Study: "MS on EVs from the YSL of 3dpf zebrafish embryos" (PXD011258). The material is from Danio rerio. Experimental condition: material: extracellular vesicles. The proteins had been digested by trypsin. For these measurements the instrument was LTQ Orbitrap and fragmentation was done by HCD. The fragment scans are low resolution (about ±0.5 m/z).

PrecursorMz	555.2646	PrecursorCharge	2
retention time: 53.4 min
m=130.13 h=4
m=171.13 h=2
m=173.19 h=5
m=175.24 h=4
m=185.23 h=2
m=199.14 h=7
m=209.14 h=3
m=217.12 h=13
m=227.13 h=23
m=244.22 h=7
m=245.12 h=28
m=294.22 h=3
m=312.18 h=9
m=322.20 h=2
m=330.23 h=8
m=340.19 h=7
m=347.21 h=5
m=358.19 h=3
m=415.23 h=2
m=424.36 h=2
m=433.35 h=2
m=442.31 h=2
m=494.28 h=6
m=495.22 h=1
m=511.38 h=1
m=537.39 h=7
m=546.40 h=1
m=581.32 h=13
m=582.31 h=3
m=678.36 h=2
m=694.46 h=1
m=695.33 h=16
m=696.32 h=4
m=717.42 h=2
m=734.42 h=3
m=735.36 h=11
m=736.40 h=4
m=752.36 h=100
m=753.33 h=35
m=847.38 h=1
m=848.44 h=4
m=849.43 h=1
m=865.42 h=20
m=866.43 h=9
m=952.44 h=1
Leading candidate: [Acetyl]-DSIGNSFATR
Match confidence: 80%
Ions assigned: 130.13 = a1 | 175.24 = y1 | 217.12 = a2 | 227.13 = b2-H2O | 245.12 = b2 | 340.19 = b3-H2O | 347.21 = y3 | 358.19 = b3 | 415.23 = b4 | 424.36 = y8-H2O²⁺ | 494.28 = y4 | 495.22 = y4 13C | 581.32 = y5 | 582.31 = y5 13C | 695.33 = y6 | 696.32 = y6 13C | 734.42 = y7-H2O | 735.36 = y7-NH3 or a7 | 752.36 = y7 | 753.33 = y7 13C | 848.44 = y8-NH3 | 849.43 = y8-NH3 13C | 865.42 = y8 | 866.43 = y8 13C